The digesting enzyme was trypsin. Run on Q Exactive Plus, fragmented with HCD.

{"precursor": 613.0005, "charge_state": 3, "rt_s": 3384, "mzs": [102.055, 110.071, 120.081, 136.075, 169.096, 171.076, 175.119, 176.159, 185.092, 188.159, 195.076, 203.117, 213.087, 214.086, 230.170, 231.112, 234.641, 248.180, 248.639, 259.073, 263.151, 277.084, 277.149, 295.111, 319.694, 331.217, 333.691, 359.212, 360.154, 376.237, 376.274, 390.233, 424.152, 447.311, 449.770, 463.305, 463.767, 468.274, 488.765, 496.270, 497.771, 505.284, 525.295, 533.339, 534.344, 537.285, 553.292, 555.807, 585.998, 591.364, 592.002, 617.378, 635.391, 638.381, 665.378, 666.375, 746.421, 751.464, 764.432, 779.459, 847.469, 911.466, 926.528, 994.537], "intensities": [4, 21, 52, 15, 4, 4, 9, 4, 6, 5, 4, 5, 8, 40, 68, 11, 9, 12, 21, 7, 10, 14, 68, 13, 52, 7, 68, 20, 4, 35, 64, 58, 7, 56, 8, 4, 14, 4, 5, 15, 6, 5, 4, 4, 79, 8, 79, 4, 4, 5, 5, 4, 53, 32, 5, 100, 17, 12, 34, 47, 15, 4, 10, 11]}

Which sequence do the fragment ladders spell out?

The precursor m/z of 613.0005 at charge 3+ translates to a neutral mass of 1835.980 Da.

Starting from water plus a proton (19.018), the y series reads from the C-terminus:
y1 376.274: +357.256 = K(+229.16)
y2 447.311: +71.037 = A
y3 534.344: +87.033 = S
y4 635.391: +101.047 = T
y5 764.432: +129.041 = E
y6 911.466: +147.034 = M(+15.99)
The last y ion falls 925.52 short of MH+, which corresponds to a gap, left open

b ladder from the N-terminus, baseline proton = 1.007:
b1 359.212: +358.205 = E with the terminal +229.16
b2 496.270: +137.058 = H
b3 553.292: +57.022 = G
b4 666.375: +113.083 = L/I
b5 779.459: +113.084 = L/I
b6 926.528: +147.069 = F

The matched peptide is (+229.16)-EHGLIFM(+15.99)ETSAK(+229.16), calculated mass 1835.986 Da. Telling L from I takes more than these masses.

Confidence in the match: 99%
Explained peaks: 666.375 b4; 553.292 b3; 534.344 y3; 333.691 b4++; 277.149 b3++; 230.170 tag ion; 376.274 y1; 390.233 b5++; 447.311 y2; 635.391 y4; 120.081 imm F; 779.459 b5; 764.432 y5; 638.381 a4; 248.639 b2++; 110.071 imm H; 359.212 b1; 746.421 y5-H2O; 496.270 b2; 847.469 y6-CH4SO; 463.767 b6++; 277.084 int M(+15.99)E; 295.111 int FM(+15.99); 751.464 a5; 994.537 y7-CH4SO; 926.528 b6; 537.285 b7++; 424.152 int FM(+15.99)E; 259.073 int M(+15.99)E-H2O; 331.217 a1; 617.378 y4-H2O; 911.466 y6; 468.274 a2; 102.055 imm E; 525.295 a3